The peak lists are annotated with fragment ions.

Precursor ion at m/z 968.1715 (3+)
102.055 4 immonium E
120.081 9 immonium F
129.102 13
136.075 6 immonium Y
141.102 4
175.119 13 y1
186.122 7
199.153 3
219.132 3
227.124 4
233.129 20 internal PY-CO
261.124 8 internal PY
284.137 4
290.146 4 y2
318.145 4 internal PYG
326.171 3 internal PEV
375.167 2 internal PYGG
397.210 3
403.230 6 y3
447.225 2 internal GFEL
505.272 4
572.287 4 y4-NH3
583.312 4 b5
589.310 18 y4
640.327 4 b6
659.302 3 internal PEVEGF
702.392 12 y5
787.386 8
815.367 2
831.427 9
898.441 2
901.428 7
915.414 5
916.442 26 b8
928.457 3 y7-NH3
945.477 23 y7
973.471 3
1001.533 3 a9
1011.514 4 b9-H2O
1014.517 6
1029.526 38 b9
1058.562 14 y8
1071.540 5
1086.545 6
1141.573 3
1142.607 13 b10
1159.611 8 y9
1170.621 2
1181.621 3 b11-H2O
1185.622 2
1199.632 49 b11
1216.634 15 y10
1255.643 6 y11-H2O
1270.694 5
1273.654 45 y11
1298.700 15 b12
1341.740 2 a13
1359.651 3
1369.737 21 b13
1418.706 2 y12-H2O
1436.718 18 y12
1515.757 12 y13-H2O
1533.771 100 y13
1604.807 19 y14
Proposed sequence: KPEVEGFELLGVAPYGGTLNEIWLDR
Match probability: 0.99
Mods: none; Formula: C134H204N32O40; Mass error: +0.5 ppm; Bond coverage: 19 of 25; Order not fixed by the main ion series: K1-E5, F7-E8, N20-E21

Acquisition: Proteins were subjected to digestion with trypsin.